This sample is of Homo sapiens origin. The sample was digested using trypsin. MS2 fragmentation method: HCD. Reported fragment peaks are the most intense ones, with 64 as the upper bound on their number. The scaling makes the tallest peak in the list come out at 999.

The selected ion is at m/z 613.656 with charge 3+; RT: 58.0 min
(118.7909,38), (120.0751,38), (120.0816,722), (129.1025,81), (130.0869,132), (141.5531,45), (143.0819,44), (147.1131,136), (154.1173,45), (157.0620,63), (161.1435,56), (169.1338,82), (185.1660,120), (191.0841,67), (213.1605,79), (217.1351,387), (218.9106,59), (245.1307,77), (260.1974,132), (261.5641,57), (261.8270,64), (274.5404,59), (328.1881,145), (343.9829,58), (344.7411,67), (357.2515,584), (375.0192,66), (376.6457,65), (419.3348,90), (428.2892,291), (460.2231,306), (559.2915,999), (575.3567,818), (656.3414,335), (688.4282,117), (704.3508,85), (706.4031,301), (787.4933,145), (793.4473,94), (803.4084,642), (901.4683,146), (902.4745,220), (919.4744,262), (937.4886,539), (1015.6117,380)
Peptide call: VPSFQPFVGSSMFAPLK
Confidence: secure, 99%
Other candidates: -
Intensity explained: 75% | Backbone bonds with an ion: 10 of 16 | Source protein: Mediator of RNA polymerase II transcription subunit 13-like (MED13L, Q71F56) | Organism: Homo sapiens | Residues whose order the peaks leave open: V1-Q5, G9-S11
Peaks accounted for:
(118.7909,38) = unknown, (120.0751,38) = unknown, (120.0816,722) = imm. F, (129.1025,81) = y1-H2O, (130.0869,132) = y1-NH3, (141.5531,45) = unknown, (143.0819,44) = unknown, (147.1131,136) = y1, (154.1173,45) = unknown, (157.0620,63) = unknown, (161.1435,56) = unknown, (169.1338,82) = a2, (185.1660,120) = unknown, (191.0841,67) = unknown, (213.1605,79) = unknown, (217.1351,387) = internal PF-CO, (218.9106,59) = unknown, (245.1307,77) = internal PF, (260.1974,132) = y2, (261.5641,57) = unknown, (261.8270,64) = unknown, (274.5404,59) = unknown, (328.1881,145) = unknown, (343.9829,58) = unknown, (344.7411,67) = unknown, (357.2515,584) = y3, (375.0192,66) = unknown, (376.6457,65) = unknown, (419.3348,90) = unknown, (428.2892,291) = y4, (460.2231,306) = internal PSFQ, (559.2915,999) = b5, (575.3567,818) = y5, (656.3414,335) = b6, (688.4282,117) = unknown, (704.3508,85) = unknown, (706.4031,301) = y6, (787.4933,145) = unknown, (793.4473,94) = unknown, (803.4084,642) = b7, (901.4683,146) = unknown, (902.4745,220) = b8, (919.4744,262) = y9-H2O, (937.4886,539) = y9, (1015.6117,380) = unknown